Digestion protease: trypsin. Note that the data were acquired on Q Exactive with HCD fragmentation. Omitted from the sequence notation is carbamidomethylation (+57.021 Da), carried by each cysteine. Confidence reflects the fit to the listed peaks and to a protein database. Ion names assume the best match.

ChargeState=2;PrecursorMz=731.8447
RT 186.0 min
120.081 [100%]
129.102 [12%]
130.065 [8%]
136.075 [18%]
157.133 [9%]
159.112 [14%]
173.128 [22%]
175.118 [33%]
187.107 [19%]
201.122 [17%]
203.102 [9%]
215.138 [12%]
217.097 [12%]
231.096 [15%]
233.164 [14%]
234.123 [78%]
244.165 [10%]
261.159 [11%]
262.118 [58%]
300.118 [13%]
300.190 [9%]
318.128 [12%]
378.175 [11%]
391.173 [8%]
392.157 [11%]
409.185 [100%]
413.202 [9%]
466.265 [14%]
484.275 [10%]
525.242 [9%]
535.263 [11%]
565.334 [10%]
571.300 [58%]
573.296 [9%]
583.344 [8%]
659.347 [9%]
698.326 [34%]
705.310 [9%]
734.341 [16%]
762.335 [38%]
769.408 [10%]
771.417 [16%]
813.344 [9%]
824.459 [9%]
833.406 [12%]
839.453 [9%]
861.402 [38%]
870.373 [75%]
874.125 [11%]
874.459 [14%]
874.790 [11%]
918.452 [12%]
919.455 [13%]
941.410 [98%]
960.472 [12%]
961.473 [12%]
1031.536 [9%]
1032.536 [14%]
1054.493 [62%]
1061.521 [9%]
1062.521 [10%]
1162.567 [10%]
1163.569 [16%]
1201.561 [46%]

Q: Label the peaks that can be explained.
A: 175.118 = y1 +R; 535.263 = y4 +TMQ; 698.326 = y5 +Y; 870.373 = y7 +GD; 941.410 = y8 +A; 1054.493 = y9 +L; 1201.561 = y10 +F; 262.118 = b2 +NF; 409.185 = b3 +F; 391.173 = b3-H2O; 392.157 = b3-NH3; 234.123 = a2; 233.164 = internal FL-CO; 261.159 = internal FL; 120.081 = immonium F; 136.075 = immonium Y

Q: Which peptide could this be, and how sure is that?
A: NFFLAGDYTMQR
Confidence: 99%
Other contenders: -

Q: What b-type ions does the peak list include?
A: b2 and b3.

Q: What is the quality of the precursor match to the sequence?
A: Taking 731.8428 as the calculated m/z, the error equals +2.6 ppm.

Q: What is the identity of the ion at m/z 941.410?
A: The ion y8 accounts for m/z 941.410: the last 8 residues (AGDYTMQR), charge 1+.

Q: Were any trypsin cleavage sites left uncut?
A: No missed sites.